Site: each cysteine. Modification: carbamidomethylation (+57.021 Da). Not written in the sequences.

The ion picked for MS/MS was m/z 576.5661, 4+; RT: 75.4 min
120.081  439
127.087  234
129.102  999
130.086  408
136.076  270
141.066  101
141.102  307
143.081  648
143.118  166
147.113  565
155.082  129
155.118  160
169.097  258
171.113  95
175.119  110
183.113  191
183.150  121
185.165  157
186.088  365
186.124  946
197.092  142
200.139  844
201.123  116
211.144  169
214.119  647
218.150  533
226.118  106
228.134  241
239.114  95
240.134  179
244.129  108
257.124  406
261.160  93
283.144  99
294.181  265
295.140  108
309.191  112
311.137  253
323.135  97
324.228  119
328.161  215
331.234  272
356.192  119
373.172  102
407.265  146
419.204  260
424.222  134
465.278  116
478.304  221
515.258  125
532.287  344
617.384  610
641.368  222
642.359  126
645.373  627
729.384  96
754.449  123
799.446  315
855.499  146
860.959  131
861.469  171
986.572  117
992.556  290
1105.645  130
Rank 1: AANVNISGLDDKIHTIYFLAK (confidence 99%)
Modifications: none; Elemental formula: C105H167N27O31; Theoretical neutral mass: 2302.2321 Da; Matched intensity: 46%; Bonds covered: 13 of 20; From protein: Uncharacterized protein (TDE_2708, Q73J68); Protein positions: 528-548; Taxon: Treponema denticola; Neutral mass: 2302.235 Da
Explained peaks:
120.081  439 F immonium
127.087  234 ?
129.102  999 y1-H2O
130.086  408 y1-NH3
136.076  270 Y immonium
141.066  101 ?
141.102  307 ?
143.081  648 b2
143.118  166 ?
147.113  565 y1
155.082  129 ?
155.118  160 ?
169.097  258 ?
171.113  95 ?
175.119  110 ?
183.113  191 ?
183.150  121 ?
185.165  157 ?
186.088  365 ?
186.124  946 ?
197.092  142 ?
200.139  844 y2-H2O
201.123  116 y2-NH3
211.144  169 ?
214.119  647 ?
218.150  533 y2
226.118  106 ?
228.134  241 ?
239.114  95 b3-H2O
240.134  179 ?
244.129  108 ?
257.124  406 b3
261.160  93 ?
283.144  99 ?
294.181  265 ?
295.140  108 ?
309.191  112 ?
311.137  253 ?
323.135  97 ?
324.228  119 ?
328.161  215 internal NVN
331.234  272 y3
356.192  119 b4
373.172  102 internal SGLD
407.265  146 ?
419.204  260 ?
424.222  134 internal IYF
465.278  116 ?
478.304  221 y4
515.258  125 internal HTIY
532.287  344 ?
617.384  610 ?
641.368  222 y5
642.359  126 ?
645.373  627 ?
729.384  96 ?
754.449  123 y6
799.446  315 ?
855.499  146 y7
860.959  131 y15^2
861.469  171 ?
986.572  117 ?
992.556  290 y8
1105.645  130 y9

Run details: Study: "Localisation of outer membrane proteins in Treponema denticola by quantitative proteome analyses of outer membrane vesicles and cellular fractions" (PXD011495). Species of origin: Treponema denticola ATCC 35405. Recorded for this sample: strain: ATCC 35405. Proteins were digested with trypsin. The experiment used Q Exactive as its mass spectrometer.